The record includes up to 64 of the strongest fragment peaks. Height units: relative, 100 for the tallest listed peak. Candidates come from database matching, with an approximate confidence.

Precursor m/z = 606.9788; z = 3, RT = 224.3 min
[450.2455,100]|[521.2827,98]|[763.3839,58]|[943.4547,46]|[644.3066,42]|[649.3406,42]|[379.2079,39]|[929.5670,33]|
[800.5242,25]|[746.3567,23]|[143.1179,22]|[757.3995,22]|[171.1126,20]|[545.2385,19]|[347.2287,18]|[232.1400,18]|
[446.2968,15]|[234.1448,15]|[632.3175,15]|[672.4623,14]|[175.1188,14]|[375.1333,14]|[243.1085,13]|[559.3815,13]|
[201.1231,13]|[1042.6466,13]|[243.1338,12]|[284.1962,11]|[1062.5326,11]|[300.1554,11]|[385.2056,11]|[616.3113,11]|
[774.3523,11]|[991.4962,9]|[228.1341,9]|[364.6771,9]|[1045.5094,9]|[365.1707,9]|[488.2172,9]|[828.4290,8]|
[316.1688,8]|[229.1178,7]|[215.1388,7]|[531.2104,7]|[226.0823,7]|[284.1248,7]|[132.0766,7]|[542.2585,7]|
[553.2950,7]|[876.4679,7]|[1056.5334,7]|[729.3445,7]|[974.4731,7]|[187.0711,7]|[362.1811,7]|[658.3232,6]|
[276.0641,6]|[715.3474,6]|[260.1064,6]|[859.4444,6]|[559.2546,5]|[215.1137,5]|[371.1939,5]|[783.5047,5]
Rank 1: LGVDC[Carbamidomethyl]VIADINQAAFGR, 99%
Modifications: carbamidomethylation on C5
Calculated mass: 1817.9094 Da
Precursor error: +2.8 ppm
Share of listed intensity explained: 70%
Bond coverage: 14 of 16
Observed mass: 1817.915 Da
Residues the ladder does not order: L1-G2, V3-D4
Peak identities: 450.2455 y4, 521.2827 y5, 763.3839 y7, 943.4547 b9, 644.3066 b6, 649.3406 y6, 379.2079 y3, 746.3567 y7-NH3, 143.1179 a2, 171.1126 b2, 545.2385 b5, 232.1400 y2, 632.3175 y6-NH3, 175.1188 y1, 375.1333 int(VDC[Carbamidomethyl]), 243.1085 int(NQ), 201.1231 int(DI-CO), 1062.5326 y10, 300.1554 int(IAD), 385.2056 b4, 616.3113 a6, 991.4962 y9, 228.1341 int(IN), 1045.5094 y10-NH3, 488.2172 int(DC[Carbamidomethyl]VI), 828.4290 b8, 229.1178 int(DI), 876.4679 y8, 1056.5334 b10, 974.4731 y9-NH3, 187.0711 int(AD), 362.1811 y3-NH3, 276.0641 int(DC[Carbamidomethyl]), 260.1064 int(C[Carbamidomethyl]V), 859.4444 y8-NH3, 215.1137 y2-NH3
Probable co-eluting peptide: GLLEQLLVLSK (2+, m/z 606.88): 234.1448 y2, 284.1962 b3, 347.2287 y3, 446.2968 y4, 559.3815 y5, 672.4623 y6, 800.5242 y7, 929.5670 y8, 1042.6466 y9

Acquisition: Experimental condition: organism: Synechococcus; treatment: cyanophage infection. Protease used: trypsin. Acquisition: HCD on Q Exactive.